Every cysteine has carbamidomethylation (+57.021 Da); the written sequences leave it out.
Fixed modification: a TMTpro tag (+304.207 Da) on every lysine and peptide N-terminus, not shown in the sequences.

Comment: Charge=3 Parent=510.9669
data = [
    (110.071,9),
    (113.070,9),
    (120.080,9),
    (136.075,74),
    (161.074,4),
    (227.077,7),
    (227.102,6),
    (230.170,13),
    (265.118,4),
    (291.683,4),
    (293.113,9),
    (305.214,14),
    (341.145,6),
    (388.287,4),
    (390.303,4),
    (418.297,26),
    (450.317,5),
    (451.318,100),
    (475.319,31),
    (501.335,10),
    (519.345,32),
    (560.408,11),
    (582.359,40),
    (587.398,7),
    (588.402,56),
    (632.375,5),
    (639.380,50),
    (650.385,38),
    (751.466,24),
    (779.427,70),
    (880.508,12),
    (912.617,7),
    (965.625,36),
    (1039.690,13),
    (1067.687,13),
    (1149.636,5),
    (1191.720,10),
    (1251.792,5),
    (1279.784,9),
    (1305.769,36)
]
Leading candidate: LTMEIGMK, 99%
Calculated monoisotopic mass: 1529.8807 Da; Precursor mass error: -1.2 ppm; Intensity explained: 47%; Backbone bonds with an ion: 7 of 7; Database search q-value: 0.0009; Neutral mass: 1529.879 Da; Residues whose order the peaks leave open: none
Ion assignments: 451.32 -> y1; 582.36 -> y2; 291.68 -> y2(2+); 639.38 -> y3; 418.30 -> b1; 519.35 -> b2; 650.39 -> b3; 779.43 -> b4; 501.34 -> b2-H2O; 632.38 -> b3-H2O; 390.30 -> a1; 305.21 -> whole tag

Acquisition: The peptides result from digestion with trypsin. Acquisition instrument: Orbitrap Exploris 480. Note that fragments of known charge are reported as if singly charged.